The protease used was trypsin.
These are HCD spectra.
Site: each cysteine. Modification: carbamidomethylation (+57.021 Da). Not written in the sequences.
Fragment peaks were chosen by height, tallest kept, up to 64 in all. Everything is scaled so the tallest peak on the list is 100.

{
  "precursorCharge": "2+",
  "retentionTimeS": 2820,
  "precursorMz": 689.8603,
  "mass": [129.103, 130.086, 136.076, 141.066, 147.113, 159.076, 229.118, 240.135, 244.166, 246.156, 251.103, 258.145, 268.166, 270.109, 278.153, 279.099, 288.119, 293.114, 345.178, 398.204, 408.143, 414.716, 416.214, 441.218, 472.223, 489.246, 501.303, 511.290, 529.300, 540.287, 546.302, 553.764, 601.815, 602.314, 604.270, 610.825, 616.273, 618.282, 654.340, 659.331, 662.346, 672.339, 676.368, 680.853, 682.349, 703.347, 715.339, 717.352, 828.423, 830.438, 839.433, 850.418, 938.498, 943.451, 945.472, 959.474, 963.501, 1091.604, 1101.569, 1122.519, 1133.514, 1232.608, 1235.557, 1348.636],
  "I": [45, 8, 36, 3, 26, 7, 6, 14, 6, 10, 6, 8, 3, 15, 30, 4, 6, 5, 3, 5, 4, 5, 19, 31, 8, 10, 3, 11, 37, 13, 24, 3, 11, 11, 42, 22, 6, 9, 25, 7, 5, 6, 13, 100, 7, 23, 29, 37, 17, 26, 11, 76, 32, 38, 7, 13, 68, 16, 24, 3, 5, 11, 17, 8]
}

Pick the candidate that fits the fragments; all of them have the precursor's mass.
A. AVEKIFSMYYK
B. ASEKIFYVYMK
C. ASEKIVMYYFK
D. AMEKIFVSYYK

The answer is ASEKIFYVYMK, option B. Matched fragment ions of the b and y series: 5 for A, 20 for B, 12 for C and 4 for D.

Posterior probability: 0.99
Peaks accounted for: 680.85 = precursor-H2O²⁺; 850.42 = y6; 963.50 = y7; 129.10 = y1-H2O; 529.30 = b5; 136.08 = immonium Y; 938.50 = b8; 441.22 = y3; 278.15 = y2; 147.11 = y1; 654.34 = y10²⁺; 546.30 = y8²⁺; 1101.57 = b9; 703.35 = y5; 610.83 = y9²⁺; 416.21 = b4; 1091.60 = y8; 270.11 = b3-H2O; 240.14 = int EK-H2O; 540.29 = y4; 676.37 = b6; 511.29 = b5-H2O; 602.31 = y9-NH3²⁺; 1232.61 = b10; 839.43 = b7; 601.82 = y9-H2O²⁺; 130.09 = y1-NH3; 258.15 = int EK; 159.08 = b2; 288.12 = b3; 398.20 = b4-H2O; 141.07 = b2-H2O; 501.30 = a5; 345.18 = int SEK